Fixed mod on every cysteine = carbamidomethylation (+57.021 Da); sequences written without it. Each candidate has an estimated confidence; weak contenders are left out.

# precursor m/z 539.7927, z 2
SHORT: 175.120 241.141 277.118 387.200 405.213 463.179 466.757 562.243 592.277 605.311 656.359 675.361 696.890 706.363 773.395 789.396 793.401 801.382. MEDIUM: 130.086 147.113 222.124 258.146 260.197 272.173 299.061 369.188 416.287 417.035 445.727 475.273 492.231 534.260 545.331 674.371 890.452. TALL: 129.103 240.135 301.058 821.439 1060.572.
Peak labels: y7 821.439, y1-H2O 129.103, b2-H2O 240.135, y1 147.113, y6 674.371, y5 545.331, y2 260.197, y8^2 475.273, y1-NH3 130.086, y4 416.287, b2 258.146, b4 534.260, b3 405.213, b3-H2O 387.200, b7-H2O 801.382, internal-FE 277.118, y6-H2O 656.359, y8-NH3^2 466.757
Shortlist:
* EKFEEGVIK - confident
Elemental formula: C49H79N11O16 | Monoisotopic mass: 1077.5706 Da | Precursor mass error: +0.2 ppm | Bonds covered: 7 of 8 | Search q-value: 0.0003 | From protein: Aldose reductase-like (LOC113507907, A0A7E5X2H5) | Location: 62-70 | Residues whose order the peaks leave open: G6-V7

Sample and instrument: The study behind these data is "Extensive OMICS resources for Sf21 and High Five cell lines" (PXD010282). Organisms in this study: Spodoptera frugiperda and Trichoplusia ni. Protein cleavage by trypsin. Charge deconvolution was applied to those fragments whose charge was readable.